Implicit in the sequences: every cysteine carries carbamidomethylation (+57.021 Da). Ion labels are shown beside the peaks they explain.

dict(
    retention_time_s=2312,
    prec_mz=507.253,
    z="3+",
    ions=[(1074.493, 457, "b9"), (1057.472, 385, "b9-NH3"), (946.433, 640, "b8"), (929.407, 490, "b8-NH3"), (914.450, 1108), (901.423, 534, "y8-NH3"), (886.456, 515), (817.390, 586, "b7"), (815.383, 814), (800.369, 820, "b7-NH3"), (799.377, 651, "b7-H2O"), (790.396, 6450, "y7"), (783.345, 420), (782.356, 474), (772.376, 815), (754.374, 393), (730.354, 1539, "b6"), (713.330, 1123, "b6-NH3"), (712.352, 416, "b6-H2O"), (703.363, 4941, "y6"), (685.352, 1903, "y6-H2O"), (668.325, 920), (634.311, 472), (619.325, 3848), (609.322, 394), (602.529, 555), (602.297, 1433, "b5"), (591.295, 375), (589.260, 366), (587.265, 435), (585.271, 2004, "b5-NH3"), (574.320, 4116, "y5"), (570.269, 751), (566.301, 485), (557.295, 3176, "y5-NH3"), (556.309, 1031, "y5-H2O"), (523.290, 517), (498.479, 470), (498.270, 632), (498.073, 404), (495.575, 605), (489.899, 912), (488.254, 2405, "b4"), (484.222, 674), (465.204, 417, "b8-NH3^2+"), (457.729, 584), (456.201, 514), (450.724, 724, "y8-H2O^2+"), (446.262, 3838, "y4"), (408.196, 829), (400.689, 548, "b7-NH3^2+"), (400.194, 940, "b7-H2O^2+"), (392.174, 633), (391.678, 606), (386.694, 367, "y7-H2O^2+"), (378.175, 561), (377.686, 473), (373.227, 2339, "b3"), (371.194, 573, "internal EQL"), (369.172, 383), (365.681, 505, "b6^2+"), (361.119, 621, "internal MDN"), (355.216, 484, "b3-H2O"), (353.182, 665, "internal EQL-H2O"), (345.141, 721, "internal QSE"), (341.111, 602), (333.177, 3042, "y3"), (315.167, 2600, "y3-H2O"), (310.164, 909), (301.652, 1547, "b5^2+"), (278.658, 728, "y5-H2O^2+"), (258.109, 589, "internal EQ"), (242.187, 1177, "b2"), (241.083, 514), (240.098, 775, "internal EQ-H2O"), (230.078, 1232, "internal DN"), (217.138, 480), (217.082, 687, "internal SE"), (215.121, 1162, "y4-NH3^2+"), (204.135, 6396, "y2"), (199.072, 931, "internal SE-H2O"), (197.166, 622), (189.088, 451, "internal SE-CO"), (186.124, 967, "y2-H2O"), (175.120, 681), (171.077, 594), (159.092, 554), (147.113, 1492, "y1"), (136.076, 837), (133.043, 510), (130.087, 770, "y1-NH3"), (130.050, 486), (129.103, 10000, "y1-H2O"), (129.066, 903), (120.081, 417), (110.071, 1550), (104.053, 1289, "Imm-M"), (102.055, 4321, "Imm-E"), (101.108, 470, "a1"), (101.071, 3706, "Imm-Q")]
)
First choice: KIMDNQSEQLEGK - high
Modifications: none; Monoisotopic mass: 1518.7348 Da; Explained intensity: 74%; Bonds covered: 11 of 12; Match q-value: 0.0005; Neutral mass: 1518.737 Da; Termini: one end was not made by the enzyme

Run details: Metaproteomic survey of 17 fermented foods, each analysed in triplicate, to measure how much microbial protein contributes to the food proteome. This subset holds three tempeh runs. Experimental condition: material: tempeh; extract: SDS lysate, S-Trap tryptic peptides. Enzyme: trypsin. The spectra come from Orbitrap Exploris 480, and fragmentation was by HCD.